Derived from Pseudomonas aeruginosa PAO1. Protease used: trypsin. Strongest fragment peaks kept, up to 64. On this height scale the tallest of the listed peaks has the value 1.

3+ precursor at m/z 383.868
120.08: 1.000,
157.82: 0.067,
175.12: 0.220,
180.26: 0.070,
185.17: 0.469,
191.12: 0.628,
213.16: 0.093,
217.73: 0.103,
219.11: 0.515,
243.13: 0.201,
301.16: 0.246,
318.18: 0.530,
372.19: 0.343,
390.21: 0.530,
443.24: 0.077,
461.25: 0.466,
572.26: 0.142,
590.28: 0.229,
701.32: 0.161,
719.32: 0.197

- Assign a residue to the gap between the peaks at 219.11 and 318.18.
  The gap equals 99.07 and corresponds to valine (V), which has a residue mass of 99.07.

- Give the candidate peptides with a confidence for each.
  1. AFVIEEAASGR	very high

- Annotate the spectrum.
  120.08  Imm-F
175.12  y1
191.12  a2
219.11  b2
243.13  int IE
301.16  y3-H2O
318.18  b3
372.19  y4-H2O
390.21  y4
443.24  y5-H2O
461.25  y5
572.26  y6-H2O
590.28  y6
701.32  y7-H2O
719.32  y7

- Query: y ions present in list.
  y1, y4, y5, y6 and y7.